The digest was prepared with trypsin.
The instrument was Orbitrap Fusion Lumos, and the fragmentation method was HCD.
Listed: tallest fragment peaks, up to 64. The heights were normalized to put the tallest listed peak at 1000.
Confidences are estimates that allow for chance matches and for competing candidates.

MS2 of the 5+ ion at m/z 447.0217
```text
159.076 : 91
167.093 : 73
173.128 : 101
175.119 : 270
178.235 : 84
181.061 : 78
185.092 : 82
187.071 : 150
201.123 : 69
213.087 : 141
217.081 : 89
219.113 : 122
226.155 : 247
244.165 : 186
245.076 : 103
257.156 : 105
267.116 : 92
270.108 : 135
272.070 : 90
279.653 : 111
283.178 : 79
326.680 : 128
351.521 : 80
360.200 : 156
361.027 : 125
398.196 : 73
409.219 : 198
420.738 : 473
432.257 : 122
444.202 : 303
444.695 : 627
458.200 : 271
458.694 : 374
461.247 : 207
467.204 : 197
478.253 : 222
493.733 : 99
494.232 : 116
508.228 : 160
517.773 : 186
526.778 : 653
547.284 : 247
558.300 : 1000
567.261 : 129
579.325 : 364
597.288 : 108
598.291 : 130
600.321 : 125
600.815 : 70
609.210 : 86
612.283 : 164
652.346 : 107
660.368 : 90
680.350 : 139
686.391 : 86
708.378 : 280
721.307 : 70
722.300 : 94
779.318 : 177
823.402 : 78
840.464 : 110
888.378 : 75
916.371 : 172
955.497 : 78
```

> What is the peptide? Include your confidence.
QC(+57.02)EAHLGHVFPDGPKPTGQR (prob. 99%)

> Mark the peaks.
m/z 159.076: TG internal
m/z 175.119: y1
m/z 185.092: PD-CO internal
m/z 213.087: PD internal
m/z 226.155: PK internal
m/z 270.108: PDG internal
m/z 272.070: b2-NH3
m/z 279.653: y5²⁺
m/z 283.178: GPK internal
m/z 351.521: y10³⁺
m/z 360.200: y3
m/z 420.738: y8²⁺
m/z 458.200: b8-H2O²⁺
m/z 458.694: b8-NH3²⁺
m/z 461.247: y4
m/z 467.204: b8²⁺
m/z 478.253: y9²⁺
m/z 508.228: b9-NH3²⁺
m/z 517.773: y10-H2O²⁺
m/z 526.778: y10²⁺
m/z 558.300: y5
m/z 609.210: b5-NH3
m/z 686.391: y6
m/z 721.307: b6-H2O
m/z 722.300: b6-NH3
m/z 779.318: b7-NH3
m/z 840.464: y8
m/z 916.371: b8-NH3
m/z 955.497: y9

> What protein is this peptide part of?
Methionine-R-sulfoxide reductase B2, mitochondrial (Msrb2, Q78J03), residues 141 to 160.